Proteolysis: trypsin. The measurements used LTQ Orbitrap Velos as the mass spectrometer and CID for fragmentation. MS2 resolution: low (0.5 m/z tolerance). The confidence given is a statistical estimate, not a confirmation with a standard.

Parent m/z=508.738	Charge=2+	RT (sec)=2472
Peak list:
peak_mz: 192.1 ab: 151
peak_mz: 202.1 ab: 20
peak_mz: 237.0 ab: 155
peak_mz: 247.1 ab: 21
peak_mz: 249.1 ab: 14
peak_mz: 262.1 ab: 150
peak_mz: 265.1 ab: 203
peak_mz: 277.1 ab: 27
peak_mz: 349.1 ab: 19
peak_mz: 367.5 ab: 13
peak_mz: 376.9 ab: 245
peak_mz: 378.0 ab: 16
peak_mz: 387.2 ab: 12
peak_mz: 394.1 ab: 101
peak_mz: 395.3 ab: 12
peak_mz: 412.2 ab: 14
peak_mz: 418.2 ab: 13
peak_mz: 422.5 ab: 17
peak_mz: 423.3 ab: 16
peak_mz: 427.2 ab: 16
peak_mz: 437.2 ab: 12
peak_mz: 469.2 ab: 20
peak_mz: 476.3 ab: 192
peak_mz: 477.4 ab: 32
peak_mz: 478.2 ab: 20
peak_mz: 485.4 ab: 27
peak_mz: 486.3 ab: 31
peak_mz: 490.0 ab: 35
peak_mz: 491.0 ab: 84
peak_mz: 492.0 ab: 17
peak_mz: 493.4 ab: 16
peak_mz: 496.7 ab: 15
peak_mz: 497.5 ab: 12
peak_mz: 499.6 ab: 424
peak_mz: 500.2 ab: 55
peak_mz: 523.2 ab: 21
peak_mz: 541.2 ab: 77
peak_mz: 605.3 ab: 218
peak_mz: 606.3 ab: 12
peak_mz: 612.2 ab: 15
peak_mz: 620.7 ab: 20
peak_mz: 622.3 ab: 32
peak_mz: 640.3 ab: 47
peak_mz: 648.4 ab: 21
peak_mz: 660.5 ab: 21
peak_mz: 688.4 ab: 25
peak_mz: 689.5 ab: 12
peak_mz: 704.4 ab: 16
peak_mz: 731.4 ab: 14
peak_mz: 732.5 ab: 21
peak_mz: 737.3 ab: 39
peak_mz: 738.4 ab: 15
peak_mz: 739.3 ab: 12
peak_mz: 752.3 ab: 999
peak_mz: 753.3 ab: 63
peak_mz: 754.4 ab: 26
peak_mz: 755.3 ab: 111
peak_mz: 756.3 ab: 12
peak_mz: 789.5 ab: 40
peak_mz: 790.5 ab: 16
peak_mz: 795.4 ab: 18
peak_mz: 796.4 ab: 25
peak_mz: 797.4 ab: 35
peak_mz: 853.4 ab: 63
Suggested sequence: YTFEVDSR
Reliability: almost certain, 99%
Modifications: none
Formula: C45H65N11O16
Calculated monoisotopic mass: 1015.4611 Da
Matched intensity: 76%
Bond coverage: 6 of 7
Observed mass: 1015.461 Da
Residues the ladder does not order: S7-R8
Assignments:
mz,ion
262.1,y2
476.3,y4
605.3,y5
752.3,y6
376.9,y6(2+)
853.4,y7
265.1,b2
541.2,b4
640.3,b5
755.3,b6
247.1,b2-H2O
394.1,b3-H2O
523.2,b4-H2O
622.3,b5-H2O
737.3,b6-H2O
237.0,a2
499.6,precursor-H2O(2+)
395.3,b3-H2O 13C
477.4,y4 13C
606.3,y5 13C
738.4,b6-H2O 13C
753.3,y6 13C
756.3,b6 13C